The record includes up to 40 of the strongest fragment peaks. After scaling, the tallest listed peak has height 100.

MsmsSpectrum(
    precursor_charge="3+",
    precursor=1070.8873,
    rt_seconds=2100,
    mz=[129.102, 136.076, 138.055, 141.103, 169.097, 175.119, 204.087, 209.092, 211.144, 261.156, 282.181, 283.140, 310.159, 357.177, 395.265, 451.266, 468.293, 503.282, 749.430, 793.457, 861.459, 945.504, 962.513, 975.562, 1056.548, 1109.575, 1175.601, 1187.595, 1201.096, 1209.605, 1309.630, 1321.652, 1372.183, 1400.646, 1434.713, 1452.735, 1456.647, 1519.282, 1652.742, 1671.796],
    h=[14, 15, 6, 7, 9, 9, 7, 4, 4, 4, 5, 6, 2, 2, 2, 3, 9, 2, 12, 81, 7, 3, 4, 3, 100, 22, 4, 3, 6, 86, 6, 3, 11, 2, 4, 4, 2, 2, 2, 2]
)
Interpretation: TPLRPLDPTRLQGINC[+57.0215]GPDFTPSFANLGR
Chance of being right: 0.90
Could also be: n/a
Chemical formula: C141H224N42O42S
Theoretical neutral mass: 3209.6404 Da
Mass error: -0.1 ppm
Explained intensity: 53%
Bonds covered: 8 of 28
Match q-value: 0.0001
Protein: Eukaryotic translation initiation factor 4 gamma 1 (EIF4G1, Q04637)
Protein positions: 647-675
Taxon: Homo sapiens
Observed mass: 3209.640 Da
Assigned peaks: {"y1": 175.119, "y8": 861.459, "y9": 962.513, "y10": 1109.575, "y12": 1321.652, "y15": 1652.742, "y22(2+)": 1209.605, "y25(2+)": 1372.183, "b4": 468.293, "b7": 793.457, "b17(2+)": 945.504, "b21(2+)": 1175.601, "y22-NH3(2+)": 1201.096, "b4-NH3": 451.266, "internal PL": 211.144}

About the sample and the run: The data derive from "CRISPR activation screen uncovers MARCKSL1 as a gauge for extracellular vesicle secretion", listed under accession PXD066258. Sample species: Homo sapiens. Peptides were produced with trypsin as the protease. Frag. method: HCD.